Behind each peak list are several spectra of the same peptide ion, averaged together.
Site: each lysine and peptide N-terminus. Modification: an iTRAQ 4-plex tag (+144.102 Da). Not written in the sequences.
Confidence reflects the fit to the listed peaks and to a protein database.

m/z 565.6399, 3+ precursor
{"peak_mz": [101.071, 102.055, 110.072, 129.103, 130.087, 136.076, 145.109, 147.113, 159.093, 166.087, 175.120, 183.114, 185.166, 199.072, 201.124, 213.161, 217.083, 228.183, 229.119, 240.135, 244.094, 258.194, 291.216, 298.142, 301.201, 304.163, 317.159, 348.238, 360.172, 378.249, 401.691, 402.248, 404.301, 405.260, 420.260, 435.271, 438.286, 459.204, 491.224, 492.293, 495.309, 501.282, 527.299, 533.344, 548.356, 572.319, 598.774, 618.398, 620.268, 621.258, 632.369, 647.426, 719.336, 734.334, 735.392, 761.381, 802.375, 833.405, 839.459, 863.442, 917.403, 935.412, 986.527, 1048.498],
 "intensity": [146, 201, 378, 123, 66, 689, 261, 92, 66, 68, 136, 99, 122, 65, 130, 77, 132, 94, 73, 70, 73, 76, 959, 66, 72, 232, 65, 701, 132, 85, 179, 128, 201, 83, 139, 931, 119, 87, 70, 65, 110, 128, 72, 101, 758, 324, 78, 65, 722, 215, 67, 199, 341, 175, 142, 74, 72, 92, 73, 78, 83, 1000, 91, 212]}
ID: GDSSEVTDLVLSGK
Assignment confidence: 99%
Order not fixed by the main ion series: G1-D2, T7-D8
Annotation:
* 102.055 = imm. E
* 145.109 = cleaved tag
* 183.114 = internal VT-H2O
* 185.166 = internal LV-CO
* 199.072 = internal SE-H2O
* 201.124 = internal VT
* 213.161 = internal LV
* 217.083 = internal SE
* 229.119 = internal EV
* 291.216 = y1
* 317.159 = b2
* 348.238 = y2
* 435.271 = y3
* 491.224 = b4
* 548.356 = y4
* 620.268 = b5
* 647.426 = y5
* 719.336 = b6
* 802.375 = b7-H2O
* 917.403 = b8-H2O
* 935.412 = b8
* 1048.498 = b9

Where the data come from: Species of origin: Plasmodium falciparum. Tandem mass spectra were obtained by HCD.